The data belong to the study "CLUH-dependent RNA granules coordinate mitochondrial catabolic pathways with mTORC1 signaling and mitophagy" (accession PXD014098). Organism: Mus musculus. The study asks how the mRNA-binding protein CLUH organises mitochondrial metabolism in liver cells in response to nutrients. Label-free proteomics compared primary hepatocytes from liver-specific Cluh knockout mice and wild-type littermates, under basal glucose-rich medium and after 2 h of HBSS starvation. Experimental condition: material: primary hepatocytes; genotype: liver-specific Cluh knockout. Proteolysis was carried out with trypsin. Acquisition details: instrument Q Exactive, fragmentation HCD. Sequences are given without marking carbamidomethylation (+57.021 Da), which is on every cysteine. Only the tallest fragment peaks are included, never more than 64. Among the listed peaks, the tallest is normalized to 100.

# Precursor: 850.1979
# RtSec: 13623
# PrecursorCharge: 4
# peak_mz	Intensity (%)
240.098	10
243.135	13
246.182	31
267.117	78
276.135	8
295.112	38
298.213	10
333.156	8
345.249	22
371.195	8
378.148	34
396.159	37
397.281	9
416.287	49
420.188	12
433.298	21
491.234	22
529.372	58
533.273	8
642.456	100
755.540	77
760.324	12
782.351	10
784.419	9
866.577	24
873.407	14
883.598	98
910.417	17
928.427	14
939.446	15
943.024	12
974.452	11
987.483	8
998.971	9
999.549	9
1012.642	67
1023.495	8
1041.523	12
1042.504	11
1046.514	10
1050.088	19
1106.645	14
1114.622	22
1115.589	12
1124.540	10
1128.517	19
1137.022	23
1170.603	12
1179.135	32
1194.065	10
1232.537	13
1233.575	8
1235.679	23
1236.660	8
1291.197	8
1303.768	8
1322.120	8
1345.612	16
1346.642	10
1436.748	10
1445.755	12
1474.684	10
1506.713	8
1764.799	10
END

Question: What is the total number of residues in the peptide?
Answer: Length: 30 residues.

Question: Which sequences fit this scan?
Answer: YMTISGFQIEETIDRETSGNLEQLLLAVVK
Certainty: 99%

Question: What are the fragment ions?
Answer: 246.182 y2, 345.249 y3, 416.287 y4, 529.372 y5, 642.456 y6, 755.540 y7, 883.598 y8, 1012.642 y9, 943.024 y17^2, 1050.088 y19^2, 1179.135 y21^2, 1235.679 y22^2, 295.112 b2, 396.159 b3, 928.427 b8, 1137.022 b20^2, 1322.120 b23^2, 866.577 y8-NH3, 1291.197 y23-NH3^2, 1436.748 y26-NH3^2, 378.148 b3-H2O, 491.234 b4-H2O, 782.351 b7-H2O, 910.417 b8-H2O, 1023.495 b9-H2O, 998.971 b17-H2O^2, 1128.517 b20-NH3^2, 267.117 a2, 243.135 int. IE, 276.135 int. FQ, 298.213 int. LLA, 333.156 int. GFQ, 371.195 int. QIE, 397.281 int. LLAV, 420.188 int. SGFQ

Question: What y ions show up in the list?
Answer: y2, y3, y4, y5, y6, y7, y8, y9, y17, y19, y21 and y22.

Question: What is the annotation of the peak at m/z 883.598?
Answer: Assignment for m/z 883.598: y8, i.e. the last 8 residues (QLLLAVVK), charge 1+.

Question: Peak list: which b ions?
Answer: b2, b3, b8, b20 and b23.